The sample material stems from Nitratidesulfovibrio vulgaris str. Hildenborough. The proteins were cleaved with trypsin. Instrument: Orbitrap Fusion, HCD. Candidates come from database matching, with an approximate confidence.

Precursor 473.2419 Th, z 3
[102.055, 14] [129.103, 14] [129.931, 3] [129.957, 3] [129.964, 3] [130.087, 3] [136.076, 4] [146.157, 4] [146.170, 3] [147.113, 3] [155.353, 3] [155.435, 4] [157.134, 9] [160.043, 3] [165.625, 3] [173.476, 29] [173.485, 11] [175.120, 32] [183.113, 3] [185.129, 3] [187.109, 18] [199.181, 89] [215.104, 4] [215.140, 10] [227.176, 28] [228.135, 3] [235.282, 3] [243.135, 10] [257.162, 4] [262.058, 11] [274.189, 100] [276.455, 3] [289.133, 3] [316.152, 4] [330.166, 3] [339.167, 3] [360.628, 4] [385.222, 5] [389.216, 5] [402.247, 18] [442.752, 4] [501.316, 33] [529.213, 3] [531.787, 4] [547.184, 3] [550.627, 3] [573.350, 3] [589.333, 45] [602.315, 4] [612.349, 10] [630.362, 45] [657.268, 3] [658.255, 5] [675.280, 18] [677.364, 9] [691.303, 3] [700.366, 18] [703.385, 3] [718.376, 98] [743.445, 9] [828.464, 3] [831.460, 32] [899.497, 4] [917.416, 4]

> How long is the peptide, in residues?
11 residues long.

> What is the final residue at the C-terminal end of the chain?
Arginine (R)

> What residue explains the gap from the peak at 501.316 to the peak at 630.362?
It works out to 129.046, which fits glutamate (E) (residue mass 129.043).

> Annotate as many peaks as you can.
102.055 (imm E) | 175.120 (y1) | 257.162 (y2-NH3) | 274.189 (y2) | 289.133 (b2) | 385.222 (y3-NH3) | 402.247 (y3) | 501.316 (y4) | 529.213 (b4-NH3) | 547.184 (internal C[Carbamidomethyl]EQE) | 612.349 (y5-H2O) | 630.362 (y5) | 657.268 (b5-H2O) | 658.255 (b5-NH3) | 675.280 (b5) | 743.445 (y6) | 917.416 (b7)

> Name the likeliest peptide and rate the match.
KC[Carbamidomethyl]EQELEVQVR
Reliability: 0.99
Next best: none in contention
Another precursor seems to contribute: LLESLDVR/2 at m/z 472.77, with 227.176 (b2) | 389.216 (y3) | 589.333 (y5) | 718.376 (y6) | 831.460 (y7)